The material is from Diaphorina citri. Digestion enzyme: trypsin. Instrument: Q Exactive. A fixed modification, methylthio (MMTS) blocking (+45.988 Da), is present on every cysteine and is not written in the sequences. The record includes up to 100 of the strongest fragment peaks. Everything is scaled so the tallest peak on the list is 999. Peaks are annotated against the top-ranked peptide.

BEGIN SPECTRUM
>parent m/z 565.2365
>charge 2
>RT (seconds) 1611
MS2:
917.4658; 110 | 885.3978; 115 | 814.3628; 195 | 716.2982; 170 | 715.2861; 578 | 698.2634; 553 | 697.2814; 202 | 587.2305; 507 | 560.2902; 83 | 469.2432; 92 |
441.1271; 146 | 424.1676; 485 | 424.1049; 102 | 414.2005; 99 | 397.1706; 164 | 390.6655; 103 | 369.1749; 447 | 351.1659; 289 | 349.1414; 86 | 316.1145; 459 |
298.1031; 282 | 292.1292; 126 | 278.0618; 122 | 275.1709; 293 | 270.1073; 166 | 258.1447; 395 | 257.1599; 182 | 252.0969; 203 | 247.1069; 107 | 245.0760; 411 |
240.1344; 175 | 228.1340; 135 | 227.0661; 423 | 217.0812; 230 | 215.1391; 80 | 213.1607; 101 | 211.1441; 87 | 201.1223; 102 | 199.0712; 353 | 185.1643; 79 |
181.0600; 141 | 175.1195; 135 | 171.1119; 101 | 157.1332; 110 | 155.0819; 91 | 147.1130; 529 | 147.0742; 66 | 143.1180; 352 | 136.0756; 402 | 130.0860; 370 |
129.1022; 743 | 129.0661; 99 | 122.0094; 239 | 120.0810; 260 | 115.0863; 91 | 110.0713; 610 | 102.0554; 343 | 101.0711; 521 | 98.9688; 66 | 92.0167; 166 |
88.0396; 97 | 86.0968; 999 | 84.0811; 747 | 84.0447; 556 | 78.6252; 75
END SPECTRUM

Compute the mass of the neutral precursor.
M = (m/z − 1.00728) × 2 = 1128.458 Da.

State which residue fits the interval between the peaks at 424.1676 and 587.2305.
Taking the difference yields 163.0629, in agreement with tyrosine (Y), residue mass 163.0633.

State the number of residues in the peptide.
It has 9 residues.

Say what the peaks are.
147.1130 y1 +K, 275.1709 y2 +Q, 424.1676 y3 +C, 587.2305 y4 +Y, 715.2861 y5 +Q, 814.3628 y6 +V, 885.3978 y7 +A, 245.0760 b2 +ED, 316.1145 b3 +A, 129.1022 y1-H2O, 130.0860 y1-NH3, 257.1599 y2-H2O, 258.1447 y2-NH3, 698.2634 y5-NH3, 227.0661 b2-H2O, 298.1031 b3-H2O, 397.1706 b4-H2O, 102.0554 a1, 217.0812 a2, 414.2005 int(DAVQ), 441.1271 int(QYC), 84.0447 imm E-H2O, 84.0811 imm K-NH3, 88.0396 imm D, 101.0711 imm Q, 136.0756 imm Y

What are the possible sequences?
EDAVQYCQK
Estimated confidence: firm
Other contenders: none

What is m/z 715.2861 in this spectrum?
Ion y5 is the peak at m/z 715.2861: the last 5 residues (QYCQK), charge 1+.

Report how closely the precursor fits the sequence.
We calculate m/z 565.2363, so the error is +0.4 ppm.

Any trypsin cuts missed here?
None were missed.